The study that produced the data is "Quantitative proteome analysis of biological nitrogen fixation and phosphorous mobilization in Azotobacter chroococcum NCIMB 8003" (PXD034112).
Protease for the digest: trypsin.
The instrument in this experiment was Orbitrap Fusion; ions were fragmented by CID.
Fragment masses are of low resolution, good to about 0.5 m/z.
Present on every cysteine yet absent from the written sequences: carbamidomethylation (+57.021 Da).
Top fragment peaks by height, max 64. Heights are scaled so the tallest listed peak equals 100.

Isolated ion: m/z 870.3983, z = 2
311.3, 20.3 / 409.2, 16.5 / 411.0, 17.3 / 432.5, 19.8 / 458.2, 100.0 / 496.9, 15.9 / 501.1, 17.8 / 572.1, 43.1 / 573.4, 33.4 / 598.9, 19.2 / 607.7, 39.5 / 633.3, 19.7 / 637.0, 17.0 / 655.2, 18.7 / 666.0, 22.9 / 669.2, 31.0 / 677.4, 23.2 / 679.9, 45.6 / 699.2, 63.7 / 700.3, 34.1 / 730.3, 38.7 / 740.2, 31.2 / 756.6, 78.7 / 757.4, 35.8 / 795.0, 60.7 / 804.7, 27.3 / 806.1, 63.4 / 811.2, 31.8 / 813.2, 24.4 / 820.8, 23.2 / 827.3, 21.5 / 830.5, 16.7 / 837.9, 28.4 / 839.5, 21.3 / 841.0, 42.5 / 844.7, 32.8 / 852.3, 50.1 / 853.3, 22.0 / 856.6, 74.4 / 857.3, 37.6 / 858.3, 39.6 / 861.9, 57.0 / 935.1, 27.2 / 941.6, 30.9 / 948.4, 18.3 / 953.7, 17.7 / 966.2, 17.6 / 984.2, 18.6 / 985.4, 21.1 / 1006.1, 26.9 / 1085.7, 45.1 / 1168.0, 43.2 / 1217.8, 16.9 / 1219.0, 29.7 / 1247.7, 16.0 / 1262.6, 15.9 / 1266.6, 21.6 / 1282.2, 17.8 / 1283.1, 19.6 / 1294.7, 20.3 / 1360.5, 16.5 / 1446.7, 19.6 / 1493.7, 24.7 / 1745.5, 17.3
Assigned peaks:
458.2 y4
572.1 y5
1085.7 y10
607.7 y11++
411.0 b3
655.2 b5
598.9 y11-H2O++
637.0 b5-H2O
966.2 b8-NH3
Proposed peptide: CSYDENTLGKNPEGR 99%
Mass error: +13.8 ppm